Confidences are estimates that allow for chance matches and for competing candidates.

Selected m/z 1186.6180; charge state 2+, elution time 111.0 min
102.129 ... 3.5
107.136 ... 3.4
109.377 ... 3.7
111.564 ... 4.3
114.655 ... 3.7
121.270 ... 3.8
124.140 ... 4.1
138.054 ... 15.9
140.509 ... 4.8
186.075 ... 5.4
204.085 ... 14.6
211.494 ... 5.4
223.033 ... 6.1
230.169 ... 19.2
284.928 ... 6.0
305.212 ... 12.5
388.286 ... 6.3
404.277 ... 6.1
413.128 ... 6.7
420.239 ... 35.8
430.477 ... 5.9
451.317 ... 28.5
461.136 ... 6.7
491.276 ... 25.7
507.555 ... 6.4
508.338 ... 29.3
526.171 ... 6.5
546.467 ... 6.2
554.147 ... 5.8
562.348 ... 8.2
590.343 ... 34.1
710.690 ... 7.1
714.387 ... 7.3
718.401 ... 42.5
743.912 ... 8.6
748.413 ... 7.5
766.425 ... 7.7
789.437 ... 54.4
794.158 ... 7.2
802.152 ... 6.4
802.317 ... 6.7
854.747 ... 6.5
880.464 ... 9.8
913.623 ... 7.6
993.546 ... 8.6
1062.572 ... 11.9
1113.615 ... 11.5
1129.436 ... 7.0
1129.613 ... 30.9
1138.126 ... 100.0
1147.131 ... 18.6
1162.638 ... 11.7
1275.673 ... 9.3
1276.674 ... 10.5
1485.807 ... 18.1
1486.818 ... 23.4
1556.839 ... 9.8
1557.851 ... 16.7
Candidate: [+304.2071]-DAVQAPLNVS[+79.9663]LNEEGK[+304.2071] 0.99
Chemical formula: C87[13C]14H169N22[15N]4O36P | Theoretical neutral mass: 2371.2282 Da | Mass error: -2.8 ppm | Bonds covered: 11 of 15 | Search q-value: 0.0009 | Observed mass: 2371.221 Da | Residues whose order the peaks leave open: P6-N8, V9-S10
Interpreted peaks: [(451.32, "y1 +K[+304.2071]"), (508.34, "y2 +G"), (766.43, "y4 +EE"), (880.46, "y5 +N"), (993.55, "y6 +L"), (420.24, "b1 +[+304.2071]-D"), (491.28, "b2 +A"), (590.34, "b3 +V"), (718.40, "b4 +Q"), (789.44, "b5 +A"), (1113.62, "b8 +PLN"), (748.41, "y4-H2O"), (1062.57, "y7-H3PO4"), (1275.67, "y9-H3PO4"), (1485.81, "y11-H3PO4"), (1556.84, "y12-H3PO4"), (562.35, "a3"), (305.21, "intact tag"), (1276.67, "y9-H3PO4+i"), (1486.82, "y11-H3PO4+i"), (1557.85, "y12-H3PO4+i")]

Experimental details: Recorded for this sample: fraction: 6. Proteolysis: trypsin. The peptide ions were fragmented by HCD.